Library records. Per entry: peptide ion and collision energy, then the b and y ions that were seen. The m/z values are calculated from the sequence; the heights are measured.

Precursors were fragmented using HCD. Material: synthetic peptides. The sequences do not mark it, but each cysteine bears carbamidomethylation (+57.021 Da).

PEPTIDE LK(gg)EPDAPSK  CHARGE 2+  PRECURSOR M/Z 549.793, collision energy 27
147.113 5 y1
234.145 5 y2
331.198 33 y3
356.229 36 b2
372.182 6 y7^2+
402.235 43 y4
433.224 2 b7^2+
485.272 46 b3
493.251 39 y8^2+
517.262 5 y5
614.314 81 y6
697.352 19 b5
743.357 100 y7
768.389 19 b6
865.441 2 b7
952.473 4 b8
985.495 11 y8

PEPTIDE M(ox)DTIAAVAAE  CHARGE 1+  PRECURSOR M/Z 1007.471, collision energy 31
148.060 9 y1
219.098 10 y2
263.070 94 b2
290.135 7 y3
364.117 76 b3
477.201 34 b4
548.238 71 b5
619.276 100 b6
718.344 31 b7
789.381 19 b8

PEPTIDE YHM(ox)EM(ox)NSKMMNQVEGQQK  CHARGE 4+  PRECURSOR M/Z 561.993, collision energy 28
147.113 5 y1
275.171 6 y2
301.130 7 b2
344.685 2 y6^2+
362.625 4 b5^2+
419.647 1 b6^2+
460.251 27 y4
463.163 1 b7^2+
477.184 11 b11^3+
519.870 5 b12^3+
527.210 4 b8^2+
577.208 3 b4
589.294 100 y5
592.730 7 b9^2+
658.251 16 b10^2+
688.362 23 y6
715.272 19 b11^2+
779.301 25 b12^2+
816.421 1 y7
838.286 1 b6
925.318 1 b7

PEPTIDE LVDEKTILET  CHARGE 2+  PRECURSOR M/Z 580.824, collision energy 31
120.066 90 y1
213.160 83 b2
249.108 17 y2
328.187 18 b3
362.192 5 y3
457.229 8 b4
576.324 2 y5
686.372 42 b6
704.419 14 y6
799.456 51 b7
833.461 14 y7
912.540 30 b8
948.488 100 y8
1041.583 10 b9

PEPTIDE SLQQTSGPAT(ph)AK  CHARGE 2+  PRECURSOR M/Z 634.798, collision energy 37
147.113 40 y1
201.123 100 b2
218.150 53 y2
329.182 48 b3
399.164 6 y3
457.241 12 b4
558.288 8 b5
567.254 33 y5
624.275 55 y6
711.307 54 y7
812.355 44 y8
1051.446 9 b10